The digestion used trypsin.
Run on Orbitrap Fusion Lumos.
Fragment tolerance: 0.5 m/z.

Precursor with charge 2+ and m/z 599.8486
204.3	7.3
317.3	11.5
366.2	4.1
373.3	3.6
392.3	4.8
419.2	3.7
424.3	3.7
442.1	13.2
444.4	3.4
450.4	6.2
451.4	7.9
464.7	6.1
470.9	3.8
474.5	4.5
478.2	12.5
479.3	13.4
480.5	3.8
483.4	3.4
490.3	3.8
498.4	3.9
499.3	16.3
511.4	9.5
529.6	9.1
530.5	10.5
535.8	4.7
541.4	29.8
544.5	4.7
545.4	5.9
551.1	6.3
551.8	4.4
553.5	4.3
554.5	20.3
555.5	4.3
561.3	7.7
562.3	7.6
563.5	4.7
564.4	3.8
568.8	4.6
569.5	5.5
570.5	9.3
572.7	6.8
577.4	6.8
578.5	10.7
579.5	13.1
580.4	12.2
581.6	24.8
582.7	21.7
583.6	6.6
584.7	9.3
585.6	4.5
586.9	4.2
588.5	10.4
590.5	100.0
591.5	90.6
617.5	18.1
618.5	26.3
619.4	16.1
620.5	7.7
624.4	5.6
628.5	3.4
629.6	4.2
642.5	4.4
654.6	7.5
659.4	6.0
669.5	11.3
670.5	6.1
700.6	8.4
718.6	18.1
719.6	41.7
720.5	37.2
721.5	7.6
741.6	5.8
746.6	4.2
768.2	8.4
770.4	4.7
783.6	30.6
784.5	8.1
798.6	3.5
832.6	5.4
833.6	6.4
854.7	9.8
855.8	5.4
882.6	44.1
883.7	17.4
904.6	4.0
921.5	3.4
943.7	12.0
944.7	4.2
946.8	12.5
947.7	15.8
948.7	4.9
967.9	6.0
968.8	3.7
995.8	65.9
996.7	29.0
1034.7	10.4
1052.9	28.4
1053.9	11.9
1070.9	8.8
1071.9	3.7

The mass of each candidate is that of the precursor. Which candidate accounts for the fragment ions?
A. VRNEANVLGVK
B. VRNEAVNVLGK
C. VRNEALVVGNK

Pick B, VRNEAVNVLGK. Totals of matched b and y ions: 8 for A, 16 for B and 6 for C.

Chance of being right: 99%
Ions assigned:
* 204.3 = y2
* 317.3 = y3
* 442.1 = b8 2+
* 499.3 = b4
* 530.5 = y5
* 553.5 = b5-NH3
* 570.5 = b5
* 590.5 = prec-H2O 2+
* 629.6 = y6
* 669.5 = b6
* 670.5 = b6 13C
* 700.6 = y7
* 783.6 = b7
* 784.5 = b7 13C
* 882.6 = b8
* 883.7 = b8 13C
* 943.7 = y9
* 944.7 = y9 13C
* 995.8 = b9
* 996.7 = b9 13C
* 1034.7 = b10-H2O
* 1052.9 = b10
* 1053.9 = b10 13C